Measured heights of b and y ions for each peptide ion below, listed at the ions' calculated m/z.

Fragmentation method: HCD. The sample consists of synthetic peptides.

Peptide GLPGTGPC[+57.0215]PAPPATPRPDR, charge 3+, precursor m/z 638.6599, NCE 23
426.235	14	b_5
483.256	14	b_6
587.820	43	y_11++
716.362	100	y_13++
744.872	100	y_14++
795.396	29	y_15++
823.907	29	y_16++
872.433	71	y_17++

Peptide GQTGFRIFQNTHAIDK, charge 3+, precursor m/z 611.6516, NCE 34
147.113	28	y_1
186.087	59	b_2
262.140	36	y_2
287.135	7	b_3
292.164	7	y_5++
342.687	3	y_6++
375.224	21	y_3
399.709	1	y_7++
446.261	30	y_4
454.243	2	b_8++
491.225	1	b_5
537.272	11	y_9++
583.320	22	y_5
593.814	2	y_10++
625.817	2	b_11++
647.326	7	b_6
684.367	12	y_6
729.865	5	b_13++
745.399	9	y_12++
760.410	10	b_7
773.910	45	y_13++
786.408	2	b_14++
798.410	19	y_7
824.434	100	y_14++
843.921	5	b_15++
907.478	5	b_8
926.469	5	y_8
1035.537	4	b_9
1073.537	5	y_9
1149.580	3	b_10
1186.621	3	y_10
1250.628	3	b_11

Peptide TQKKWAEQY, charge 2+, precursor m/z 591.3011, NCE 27
182.081	31	y_1
230.114	89	b_2
310.140	34	y_2
358.208	7	b_3
436.735	10	b_7++
439.182	5	y_3
476.748	10	y_7++
486.303	8	b_4
500.764	97	b_8++
540.777	20	y_8++
672.383	22	b_5
696.299	13	y_5
743.420	27	b_6
824.394	44	y_6
872.462	57	b_7
952.489	100	y_7
1000.521	13	b_8

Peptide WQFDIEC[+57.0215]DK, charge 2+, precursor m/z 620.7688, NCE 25
147.113	2	y_1
262.140	3	y_2
315.145	63	b_2
422.170	12	y_3
462.214	6	b_3
527.729	3	y_8++
551.213	18	y_4
577.241	2	b_4
664.297	14	y_5
690.325	1	b_5
779.324	20	y_6
926.392	100	y_7
1054.451	11	y_8

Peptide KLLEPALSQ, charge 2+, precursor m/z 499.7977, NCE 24
147.076	65	y_1
234.108	100	y_2
242.186	2	b_2
326.705	2	b_6++
347.193	7	y_3
355.270	9	b_3
383.247	4	b_7++
426.763	7	b_8++
484.313	29	b_4
515.282	34	y_5
644.325	4	y_6
652.403	13	b_6
765.487	46	b_7
852.519	26	b_8

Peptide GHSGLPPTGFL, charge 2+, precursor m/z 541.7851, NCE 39
132.102	31	y_1
195.088	41	b_2
275.143	40	b_6++
279.170	34	y_2
282.120	15	b_3
323.669	5	b_7++
336.192	2	y_3
339.141	30	b_4
452.225	100	b_5
534.292	13	y_5
549.278	37	b_6
631.345	43	y_6
747.378	5	b_8
804.400	51	b_9
951.468	5	b_10

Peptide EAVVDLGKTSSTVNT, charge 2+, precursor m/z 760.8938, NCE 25
120.066	5	y_1
201.087	69	b_2
234.108	100	y_2
300.155	94	b_3
333.177	11	y_3
399.224	30	b_4
434.225	5	y_4
500.769	1	b_10++
514.251	27	b_5
521.257	5	y_5
544.285	5	b_11++
594.809	6	b_12++
608.289	4	y_6
611.320	2	y_12++
627.335	29	b_6
644.343	8	b_13++
660.854	2	y_13++
684.356	8	b_7
701.365	14	b_14++
709.336	5	y_7
812.451	7	b_8
837.431	10	y_8
894.453	63	y_9
913.499	10	b_9
1000.531	12	b_10
1007.537	26	y_10
1087.563	14	b_11
1122.564	62	y_11
1188.611	21	b_12
1221.632	45	y_12
1287.679	45	b_13
1320.701	5	y_13
1401.722	1	b_14

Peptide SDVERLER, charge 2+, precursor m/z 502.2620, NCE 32
175.119	24	y_1
203.066	9	b_2
287.177	14	y_4++
302.135	4	b_3
304.162	2	y_2
351.698	1	y_5++
401.233	100	y_6++
417.246	6	y_3
458.746	2	y_7++
587.278	3	b_5
700.362	2	b_6
829.405	18	b_7

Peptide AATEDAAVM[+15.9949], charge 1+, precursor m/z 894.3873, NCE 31
166.053	100	y_1
244.129	19	b_3
265.122	99	y_2
336.159	38	y_3
373.172	14	b_4
407.196	19	y_4
488.199	66	b_5
559.236	92	b_6
630.273	86	b_7
729.341	27	b_8

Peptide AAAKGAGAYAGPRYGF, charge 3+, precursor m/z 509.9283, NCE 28
143.081	5	b_2
166.086	12	y_1
223.108	4	y_2
299.669	4	b_8++
320.166	25	y_5++
348.677	22	y_6++
381.201	11	b_9++
384.195	10	y_7++
386.171	2	y_3
399.235	1	b_5
416.719	5	b_10++
465.727	2	y_8++
470.272	3	b_6
527.294	10	b_7
542.272	3	y_4
571.807	3	b_13++
598.331	87	b_8
639.325	63	y_5
653.339	2	b_14++
681.849	5	b_15++
693.352	4	y_14++
696.346	100	y_6
728.870	2	y_15++
761.394	48	b_9
767.383	56	y_7
832.431	2	b_10
889.453	1	b_11
930.447	4	y_8

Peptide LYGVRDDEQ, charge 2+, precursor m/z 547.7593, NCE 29
147.076	56	y_1
277.155	18	b_2
334.176	5	b_3
491.217	7	y_8++
662.274	6	y_5
761.342	6	y_6
818.364	100	y_7
948.442	25	b_8
981.427	28	y_8

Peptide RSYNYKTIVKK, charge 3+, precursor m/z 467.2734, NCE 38
147.113	44	y_1
244.140	11	b_2
275.208	41	y_2
374.276	24	y_3
406.706	2	b_6++
407.204	36	b_3
457.230	33	b_7++
487.360	10	y_4
513.772	5	b_8++
521.247	100	b_4
588.408	26	y_5
684.310	37	b_5
716.503	5	y_6
812.405	27	b_6
913.453	7	b_7
1026.537	3	b_8
1125.605	2	b_9